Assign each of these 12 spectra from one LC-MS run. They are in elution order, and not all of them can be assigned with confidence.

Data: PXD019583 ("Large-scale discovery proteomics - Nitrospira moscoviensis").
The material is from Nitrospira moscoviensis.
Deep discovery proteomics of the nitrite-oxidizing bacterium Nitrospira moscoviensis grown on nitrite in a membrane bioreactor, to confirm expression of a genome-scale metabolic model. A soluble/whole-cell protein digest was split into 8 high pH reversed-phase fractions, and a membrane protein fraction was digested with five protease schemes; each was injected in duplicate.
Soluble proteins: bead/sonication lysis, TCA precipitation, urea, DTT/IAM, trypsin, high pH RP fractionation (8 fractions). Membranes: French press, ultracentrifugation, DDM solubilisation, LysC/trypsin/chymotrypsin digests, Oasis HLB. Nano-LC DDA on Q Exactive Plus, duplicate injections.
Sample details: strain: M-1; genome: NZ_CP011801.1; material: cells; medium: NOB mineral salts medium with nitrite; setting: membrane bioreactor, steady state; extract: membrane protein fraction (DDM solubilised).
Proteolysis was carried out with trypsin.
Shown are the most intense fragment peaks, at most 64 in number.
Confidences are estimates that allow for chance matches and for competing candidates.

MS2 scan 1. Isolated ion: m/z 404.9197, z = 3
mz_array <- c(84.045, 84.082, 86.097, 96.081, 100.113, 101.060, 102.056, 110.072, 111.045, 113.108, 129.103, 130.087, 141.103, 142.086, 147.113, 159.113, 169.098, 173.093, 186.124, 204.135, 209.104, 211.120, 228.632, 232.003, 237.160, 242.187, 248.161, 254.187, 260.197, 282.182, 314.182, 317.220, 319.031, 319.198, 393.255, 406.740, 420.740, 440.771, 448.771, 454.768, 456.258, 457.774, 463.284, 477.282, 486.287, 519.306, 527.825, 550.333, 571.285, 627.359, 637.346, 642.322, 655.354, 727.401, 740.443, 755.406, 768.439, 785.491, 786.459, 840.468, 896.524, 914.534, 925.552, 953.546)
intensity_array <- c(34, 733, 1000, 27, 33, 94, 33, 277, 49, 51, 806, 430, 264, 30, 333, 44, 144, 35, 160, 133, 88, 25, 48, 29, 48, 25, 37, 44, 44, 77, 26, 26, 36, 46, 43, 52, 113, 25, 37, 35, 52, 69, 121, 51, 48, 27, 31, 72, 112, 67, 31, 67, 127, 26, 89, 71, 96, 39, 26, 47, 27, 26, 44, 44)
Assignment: LK(+57.02)EAQRGLIK, probability 65%; else (+57.02)-LKEAQRGLIK, probability 10%
Same sequence; the site is what is uncertain.
Annotation (top candidate): 84.045 is imm E-H2O, 84.082 is imm K-NH3, 86.097 is imm L/I, 102.056 is imm E, 129.103 is y(1)-H2O, 130.087 is y(1)-NH3, 141.103 is b(2)-H2O++, 147.113 is y(1), 242.187 is y(2)-H2O, 260.197 is y(2), 282.182 is b(2)-NH3, 314.182 is b(5)++, 393.255 is y(7)++, 420.740 is b(7)++, 448.771 is y(8)-H2O++, 457.774 is y(8)++, 477.282 is b(8)++, 550.333 is y(9)++, 785.491 is y(7), 840.468 is b(7), 896.524 is y(8)-H2O, 914.534 is y(8), 925.552 is a(8), 953.546 is b(8)

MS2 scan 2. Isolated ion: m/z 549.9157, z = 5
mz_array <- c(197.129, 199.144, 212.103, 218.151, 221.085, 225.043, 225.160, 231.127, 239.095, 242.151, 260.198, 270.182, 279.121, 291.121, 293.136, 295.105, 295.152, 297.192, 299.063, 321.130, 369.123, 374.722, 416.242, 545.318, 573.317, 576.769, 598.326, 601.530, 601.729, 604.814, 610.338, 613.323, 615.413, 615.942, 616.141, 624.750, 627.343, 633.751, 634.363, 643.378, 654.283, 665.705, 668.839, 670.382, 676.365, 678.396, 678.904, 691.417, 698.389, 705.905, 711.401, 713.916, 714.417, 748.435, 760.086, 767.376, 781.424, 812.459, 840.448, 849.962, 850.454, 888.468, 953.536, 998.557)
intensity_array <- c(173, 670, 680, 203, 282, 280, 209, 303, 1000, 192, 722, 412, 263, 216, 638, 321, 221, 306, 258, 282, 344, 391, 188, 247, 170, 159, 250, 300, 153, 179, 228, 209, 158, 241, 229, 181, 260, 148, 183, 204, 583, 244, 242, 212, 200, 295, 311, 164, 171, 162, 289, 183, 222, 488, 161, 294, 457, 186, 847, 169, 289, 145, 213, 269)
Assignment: VVVAVAPNPAKHPLFNLAERLDM(+15.99)VK via the M+1 peak, probability 50%
Annotation: 199.144 is b(2), 665.705 is y(17)+++, 676.365 is y(11)++, 781.424 is y(13)++, 849.962 is y(14)++, 888.468 is y(7)-H2O

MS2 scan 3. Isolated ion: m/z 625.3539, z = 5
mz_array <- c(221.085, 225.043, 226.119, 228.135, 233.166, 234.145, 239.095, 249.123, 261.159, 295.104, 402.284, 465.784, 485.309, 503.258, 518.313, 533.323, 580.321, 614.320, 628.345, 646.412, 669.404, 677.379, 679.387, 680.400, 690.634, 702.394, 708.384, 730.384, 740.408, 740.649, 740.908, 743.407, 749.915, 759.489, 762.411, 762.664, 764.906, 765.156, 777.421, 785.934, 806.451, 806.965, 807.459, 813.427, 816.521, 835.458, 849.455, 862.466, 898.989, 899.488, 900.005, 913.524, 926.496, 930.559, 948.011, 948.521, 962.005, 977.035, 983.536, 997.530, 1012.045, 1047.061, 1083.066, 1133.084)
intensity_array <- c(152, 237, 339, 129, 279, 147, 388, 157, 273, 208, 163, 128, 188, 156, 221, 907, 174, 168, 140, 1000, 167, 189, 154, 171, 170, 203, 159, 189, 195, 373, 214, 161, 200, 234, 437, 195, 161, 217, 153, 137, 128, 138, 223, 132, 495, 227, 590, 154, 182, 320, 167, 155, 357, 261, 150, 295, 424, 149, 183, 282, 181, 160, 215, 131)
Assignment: VVESRPEENLLFVRGAVPGAANGLIMVRK via the M+1 peak, probability 85%
Annotation: 226.119 is internal PGA, 228.135 is internal GAV, 402.284 is y(3), 465.784 is y(8)++, 533.323 is y(4), 646.412 is y(5), 759.489 is y(6), 816.521 is y(7), 898.989 is b(16)++, 899.488 is b(16)++ M+1, 913.524 is y(8)-NH3, 930.559 is y(8), 948.521 is b(17)++

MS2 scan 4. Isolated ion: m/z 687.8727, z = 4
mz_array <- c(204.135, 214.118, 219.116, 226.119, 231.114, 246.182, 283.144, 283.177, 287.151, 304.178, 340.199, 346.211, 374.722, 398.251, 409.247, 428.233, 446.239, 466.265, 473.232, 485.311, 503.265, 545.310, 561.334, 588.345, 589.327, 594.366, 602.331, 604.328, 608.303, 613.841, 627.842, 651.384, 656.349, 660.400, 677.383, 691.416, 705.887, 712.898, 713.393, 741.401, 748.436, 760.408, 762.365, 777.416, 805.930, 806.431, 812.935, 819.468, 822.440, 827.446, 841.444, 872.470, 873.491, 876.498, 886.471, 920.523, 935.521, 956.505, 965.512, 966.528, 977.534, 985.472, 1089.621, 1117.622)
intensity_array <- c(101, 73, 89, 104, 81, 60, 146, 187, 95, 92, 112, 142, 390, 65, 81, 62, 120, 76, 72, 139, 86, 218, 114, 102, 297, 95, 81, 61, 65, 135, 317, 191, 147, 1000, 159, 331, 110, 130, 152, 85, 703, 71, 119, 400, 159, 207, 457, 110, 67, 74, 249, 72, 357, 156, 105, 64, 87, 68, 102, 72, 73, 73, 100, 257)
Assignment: IQRFLSQPFHVAEAFTGAPGK(+57.02)YVK, probability 65%; else IQRFLSQPFHVAEAFTGAPGKYVK(+57.02), probability 5%
Same sequence; the site is what is uncertain.
Annotation (top candidate): 226.119 is internal QP, 246.182 is y(2), 304.178 is internal RF, 340.199 is internal PGK(+57.02), 374.722 is y(6)++, 398.251 is b(3), 409.247 is y(3), 503.265 is internal PGK(+57.02)Y, 545.310 is b(4), 589.327 is y(11)-H2O++, 594.366 is y(4), 602.331 is internal PGK(+57.02)YV, 627.842 is b(10)++, 651.384 is y(5), 677.383 is b(11)++, 712.898 is b(12)++, 713.393 is b(12)++ M+1, 748.436 is y(6), 777.416 is b(13)++, 812.935 is b(14)++, 819.468 is y(7), 873.491 is b(7), 876.498 is y(8), 886.471 is b(15)++, 956.505 is b(17)-H2O++, 965.512 is b(17)++, 977.534 is y(9), 1089.621 is a(9), 1117.622 is b(9)

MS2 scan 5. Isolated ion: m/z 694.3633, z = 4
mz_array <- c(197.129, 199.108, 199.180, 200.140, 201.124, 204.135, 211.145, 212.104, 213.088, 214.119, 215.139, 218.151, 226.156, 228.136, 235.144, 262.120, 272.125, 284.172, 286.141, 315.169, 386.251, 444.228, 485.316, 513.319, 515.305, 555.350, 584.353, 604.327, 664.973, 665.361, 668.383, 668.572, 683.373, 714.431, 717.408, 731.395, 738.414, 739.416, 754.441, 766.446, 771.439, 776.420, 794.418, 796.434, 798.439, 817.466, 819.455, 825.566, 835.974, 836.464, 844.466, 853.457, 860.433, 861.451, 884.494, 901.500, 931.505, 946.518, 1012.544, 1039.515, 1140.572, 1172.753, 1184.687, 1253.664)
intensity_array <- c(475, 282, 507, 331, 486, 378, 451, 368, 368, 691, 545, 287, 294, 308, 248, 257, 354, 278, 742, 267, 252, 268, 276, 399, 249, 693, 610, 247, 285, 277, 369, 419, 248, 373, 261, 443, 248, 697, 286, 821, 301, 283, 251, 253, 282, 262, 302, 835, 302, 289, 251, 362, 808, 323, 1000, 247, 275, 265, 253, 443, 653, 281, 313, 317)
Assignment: GRSIVAM(+15.99)EYVDGLLLTADNPSASLHK via the M+1 peak, probability 90%
Annotation: 272.125 is internal VDG, 284.172 is y(2), 286.141 is internal DGL, 513.319 is b(5), 584.353 is b(6), 731.395 is b(7), 739.416 is y(7), 796.434 is b(8)-CH4SO, 853.457 is y(8), 860.433 is b(8), 1039.515 is y(10), 1140.572 is y(11), 1253.664 is y(12)

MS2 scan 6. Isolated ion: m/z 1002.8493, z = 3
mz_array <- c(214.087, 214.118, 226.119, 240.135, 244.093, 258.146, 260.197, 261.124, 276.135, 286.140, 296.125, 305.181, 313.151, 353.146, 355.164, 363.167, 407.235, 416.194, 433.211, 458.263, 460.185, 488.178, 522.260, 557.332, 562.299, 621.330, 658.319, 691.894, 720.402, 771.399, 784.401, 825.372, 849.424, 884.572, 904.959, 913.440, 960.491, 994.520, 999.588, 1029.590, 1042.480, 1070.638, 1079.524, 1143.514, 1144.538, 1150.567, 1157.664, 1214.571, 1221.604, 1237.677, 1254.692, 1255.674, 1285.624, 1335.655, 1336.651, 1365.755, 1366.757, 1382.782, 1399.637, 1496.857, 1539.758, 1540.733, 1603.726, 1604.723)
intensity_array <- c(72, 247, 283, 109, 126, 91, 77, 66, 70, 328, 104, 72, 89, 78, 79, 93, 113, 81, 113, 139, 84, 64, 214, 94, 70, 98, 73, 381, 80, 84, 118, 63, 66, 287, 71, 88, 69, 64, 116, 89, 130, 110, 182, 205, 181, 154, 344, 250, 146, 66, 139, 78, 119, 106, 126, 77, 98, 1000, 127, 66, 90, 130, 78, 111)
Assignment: DGIFM(+15.99)SWKDQQSALPQSADNQLRLIK via the M+1 peak, probability 90%
Annotation: 258.146 is a(3), 260.197 is y(2), 286.140 is b(3), 313.151 is internal PQS, 433.211 is b(4), 691.894 is y(12)++, 884.572 is y(7), 999.588 is y(8), 1070.638 is y(9), 1157.664 is y(10), 1365.755 is y(12)-NH3, 1366.757 is y(12)-NH3 M+1, 1382.782 is y(12)

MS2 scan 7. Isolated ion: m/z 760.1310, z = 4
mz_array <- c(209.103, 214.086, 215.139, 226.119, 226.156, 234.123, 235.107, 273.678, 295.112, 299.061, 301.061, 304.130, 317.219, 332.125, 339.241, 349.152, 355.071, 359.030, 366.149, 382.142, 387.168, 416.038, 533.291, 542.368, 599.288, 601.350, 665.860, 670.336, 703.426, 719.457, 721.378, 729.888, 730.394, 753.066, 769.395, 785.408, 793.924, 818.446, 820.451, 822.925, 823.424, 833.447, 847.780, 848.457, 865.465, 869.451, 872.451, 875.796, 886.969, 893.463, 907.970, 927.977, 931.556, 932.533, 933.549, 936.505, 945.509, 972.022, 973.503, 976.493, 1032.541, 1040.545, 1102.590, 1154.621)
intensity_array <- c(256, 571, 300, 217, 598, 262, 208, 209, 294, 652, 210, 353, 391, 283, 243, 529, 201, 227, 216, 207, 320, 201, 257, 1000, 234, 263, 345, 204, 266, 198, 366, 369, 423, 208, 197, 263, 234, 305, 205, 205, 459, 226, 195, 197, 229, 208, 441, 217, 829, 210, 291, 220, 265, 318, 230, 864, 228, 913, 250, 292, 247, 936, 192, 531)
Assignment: SNFM(+15.99)AYNIHAVWQQEVWAAVERSRK via the M+1 peak, probability 95%
Annotation: 273.678 is y(4)++, 332.125 is b(3)-NH3, 349.152 is b(3), 366.149 is internal FM(+15.99)A, 382.142 is internal M(+15.99)AY, 601.350 is y(10)++, 665.860 is y(11)++, 721.378 is y(12)-NH3++, 729.888 is y(12)++, 730.394 is y(12)++ M+1, 785.408 is y(13)-NH3++, 793.924 is y(13)++, 847.780 is y(21)+++, 886.969 is y(14)++, 927.977 is y(15)-NH3++, 936.505 is y(15)++, 972.022 is y(16)++, 1040.545 is y(17)++

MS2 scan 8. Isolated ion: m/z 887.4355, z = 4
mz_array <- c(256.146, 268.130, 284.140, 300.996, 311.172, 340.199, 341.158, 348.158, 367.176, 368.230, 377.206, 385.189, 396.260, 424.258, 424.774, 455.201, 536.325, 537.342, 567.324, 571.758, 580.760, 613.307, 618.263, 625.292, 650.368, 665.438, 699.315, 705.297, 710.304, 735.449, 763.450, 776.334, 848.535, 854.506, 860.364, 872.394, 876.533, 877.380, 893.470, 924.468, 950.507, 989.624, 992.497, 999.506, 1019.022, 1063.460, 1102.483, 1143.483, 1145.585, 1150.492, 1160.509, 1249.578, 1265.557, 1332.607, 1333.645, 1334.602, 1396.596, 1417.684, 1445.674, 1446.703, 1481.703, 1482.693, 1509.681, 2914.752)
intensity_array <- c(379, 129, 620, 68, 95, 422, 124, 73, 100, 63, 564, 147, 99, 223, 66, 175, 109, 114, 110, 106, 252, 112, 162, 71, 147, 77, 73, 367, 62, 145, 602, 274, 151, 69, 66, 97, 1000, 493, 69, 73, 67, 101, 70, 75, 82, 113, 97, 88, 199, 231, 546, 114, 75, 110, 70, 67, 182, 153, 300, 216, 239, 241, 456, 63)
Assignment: GADNVRMQYDVM(+15.99)IPGGKPVGGLIPWTASYNQGH via the M+2 peak, probability 90%
Annotation: 311.172 is internal PVGG, 340.199 is internal PGGK, 341.158 is y(3), 367.176 is internal PWT-H2O, 385.189 is internal PWT, 424.258 is internal PVGGL, 455.201 is y(4), 537.342 is internal PVGGLI, 571.758 is y(10)-H2O++, 580.760 is y(10)++, 613.307 is b(6), 618.263 is y(5), 625.292 is b(11)++, 705.297 is y(6), 776.334 is y(7), 860.364 is y(8)-NH3, 872.394 is b(8), 877.380 is y(8), 1063.460 is y(9), 1143.483 is y(10)-NH3, 1150.492 is b(10), 1160.509 is y(10), 1249.578 is b(11), 1332.607 is b(12)-CH4SO, 1396.596 is b(12), 1509.681 is b(13)

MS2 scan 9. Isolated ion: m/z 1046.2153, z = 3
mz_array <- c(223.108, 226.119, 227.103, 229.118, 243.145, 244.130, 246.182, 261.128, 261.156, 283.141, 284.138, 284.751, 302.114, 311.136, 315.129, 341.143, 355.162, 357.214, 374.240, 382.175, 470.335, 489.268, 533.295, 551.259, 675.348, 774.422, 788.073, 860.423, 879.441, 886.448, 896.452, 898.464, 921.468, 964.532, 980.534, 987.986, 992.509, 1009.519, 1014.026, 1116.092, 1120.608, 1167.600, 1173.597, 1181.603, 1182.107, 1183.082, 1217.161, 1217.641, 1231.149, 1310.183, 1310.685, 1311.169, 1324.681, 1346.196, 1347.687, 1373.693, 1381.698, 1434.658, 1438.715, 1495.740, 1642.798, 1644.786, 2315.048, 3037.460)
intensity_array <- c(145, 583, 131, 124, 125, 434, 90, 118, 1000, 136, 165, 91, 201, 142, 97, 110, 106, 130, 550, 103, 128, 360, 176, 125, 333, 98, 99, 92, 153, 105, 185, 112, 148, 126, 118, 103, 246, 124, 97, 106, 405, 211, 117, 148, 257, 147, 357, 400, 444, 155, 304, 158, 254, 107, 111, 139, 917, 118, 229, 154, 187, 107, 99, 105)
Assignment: SYSGRIQSLKPEQIERLGGMMVWDLNK via the M+1 peak, probability 90%
Annotation: 223.108 is a(2), 227.103 is internal PE, 229.118 is internal DL, 243.145 is y(2)-H2O, 244.130 is y(2)-NH3, 261.156 is y(2), 302.114 is internal WD, 355.162 is internal PEQ, 357.214 is y(3)-NH3, 374.240 is y(3), 489.268 is y(4), 551.259 is b(5), 675.348 is y(5), 774.422 is y(6), 879.441 is b(8), 886.448 is y(15)-H2O++, 992.509 is b(9), 1116.092 is b(20)++, 1120.608 is b(10), 1181.603 is b(21)++, 1182.107 is b(21)++ M+1, 1217.641 is b(11), 1231.149 is b(22)++, 1381.698 is b(24)++

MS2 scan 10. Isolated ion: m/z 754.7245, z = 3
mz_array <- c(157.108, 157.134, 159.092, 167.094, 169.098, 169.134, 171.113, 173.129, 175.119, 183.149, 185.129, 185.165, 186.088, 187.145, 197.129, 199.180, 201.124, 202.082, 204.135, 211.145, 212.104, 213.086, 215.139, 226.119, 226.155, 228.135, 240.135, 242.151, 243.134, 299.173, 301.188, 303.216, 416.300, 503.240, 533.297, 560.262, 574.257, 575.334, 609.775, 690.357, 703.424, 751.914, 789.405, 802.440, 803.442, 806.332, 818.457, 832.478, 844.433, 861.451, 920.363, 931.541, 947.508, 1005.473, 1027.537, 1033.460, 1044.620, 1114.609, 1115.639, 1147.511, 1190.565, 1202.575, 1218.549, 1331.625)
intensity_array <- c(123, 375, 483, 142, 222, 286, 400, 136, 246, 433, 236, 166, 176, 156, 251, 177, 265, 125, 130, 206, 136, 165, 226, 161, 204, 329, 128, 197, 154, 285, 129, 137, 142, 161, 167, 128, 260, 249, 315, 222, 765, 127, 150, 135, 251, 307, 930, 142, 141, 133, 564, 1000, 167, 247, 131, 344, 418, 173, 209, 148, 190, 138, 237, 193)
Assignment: MGNTRMN(+0.98)GGINALLDTWIRK, probability 90%
Annotation: 157.134 is internal AL-CO, 159.092 is imm W, 171.113 is internal GI, 185.129 is internal AL, 186.088 is internal NA, 228.135 is internal IN, 299.173 is internal INA, 303.216 is y(2), 416.300 is y(3), 503.240 is internal NTRM, 560.262 is b(5), 574.257 is b(11)++, 609.775 is b(12)++, 703.424 is y(5), 806.332 is b(7), 818.457 is y(6), 931.541 is y(7), 1033.460 is b(10), 1044.620 is y(8), 1147.511 is b(11), 1218.549 is b(12), 1331.625 is b(13)

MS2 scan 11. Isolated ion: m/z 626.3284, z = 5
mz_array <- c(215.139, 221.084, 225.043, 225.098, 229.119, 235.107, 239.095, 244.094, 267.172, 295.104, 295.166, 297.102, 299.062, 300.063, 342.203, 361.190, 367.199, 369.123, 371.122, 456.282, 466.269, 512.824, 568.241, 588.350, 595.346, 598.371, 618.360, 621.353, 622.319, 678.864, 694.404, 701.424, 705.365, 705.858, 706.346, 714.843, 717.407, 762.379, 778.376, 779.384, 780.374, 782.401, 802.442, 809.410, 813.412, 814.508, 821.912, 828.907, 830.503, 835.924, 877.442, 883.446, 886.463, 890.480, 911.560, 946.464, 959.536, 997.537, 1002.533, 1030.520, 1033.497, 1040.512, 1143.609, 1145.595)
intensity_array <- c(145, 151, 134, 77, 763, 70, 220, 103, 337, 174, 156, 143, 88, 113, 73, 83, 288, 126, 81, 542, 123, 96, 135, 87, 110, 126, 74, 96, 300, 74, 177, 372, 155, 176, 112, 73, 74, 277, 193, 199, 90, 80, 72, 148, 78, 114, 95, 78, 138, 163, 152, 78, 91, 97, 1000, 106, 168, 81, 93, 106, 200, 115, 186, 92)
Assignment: LTFRMLYAFHENFVLPLSHDEVVYGK via the M+2 peak, probability 90%
Annotation: 215.139 is b(2), 361.190 is internal NFV, 367.199 is y(3), 466.269 is y(4), 622.319 is y(11)++, 678.864 is y(12)++, 705.365 is b(11)++, 762.379 is b(12)++, 809.410 is y(7), 835.924 is b(13)++, 946.464 is y(8), 1033.497 is y(9), 1143.609 is b(9)

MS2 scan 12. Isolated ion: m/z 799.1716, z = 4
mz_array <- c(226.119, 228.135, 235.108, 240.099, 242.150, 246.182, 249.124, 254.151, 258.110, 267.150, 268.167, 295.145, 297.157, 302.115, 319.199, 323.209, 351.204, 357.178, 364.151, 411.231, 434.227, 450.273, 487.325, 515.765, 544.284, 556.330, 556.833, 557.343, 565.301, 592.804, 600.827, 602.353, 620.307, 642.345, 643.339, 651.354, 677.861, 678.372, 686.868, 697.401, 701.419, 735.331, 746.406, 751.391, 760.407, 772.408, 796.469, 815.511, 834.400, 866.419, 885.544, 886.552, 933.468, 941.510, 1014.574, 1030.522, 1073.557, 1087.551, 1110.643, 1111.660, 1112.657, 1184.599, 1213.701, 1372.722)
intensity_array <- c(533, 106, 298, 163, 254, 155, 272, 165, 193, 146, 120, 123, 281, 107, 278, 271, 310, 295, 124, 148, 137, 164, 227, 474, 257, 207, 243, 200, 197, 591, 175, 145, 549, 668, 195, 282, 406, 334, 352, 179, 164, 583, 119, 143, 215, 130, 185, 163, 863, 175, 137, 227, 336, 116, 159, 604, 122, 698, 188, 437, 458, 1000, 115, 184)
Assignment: AGIPLTQTRVGSM(+15.99)LTAFFTPGPVVDWDTAK via the M+1 peak, probability 85%
Annotation: 242.150 is b(3), 254.151 is internal GPV, 268.167 is internal GIP, 319.199 is y(3), 351.204 is internal PGPV, 434.227 is y(4), 450.273 is internal PGPVV, 515.765 is y(9)++, 565.301 is internal PGPVVD, 592.804 is y(11)++, 620.307 is y(5), 697.401 is internal PLTQTR, 735.331 is y(6), 834.400 is y(7), 933.468 is y(8), 1030.522 is y(9), 1073.557 is b(21)-NH3++, 1087.551 is y(10), 1184.599 is y(11)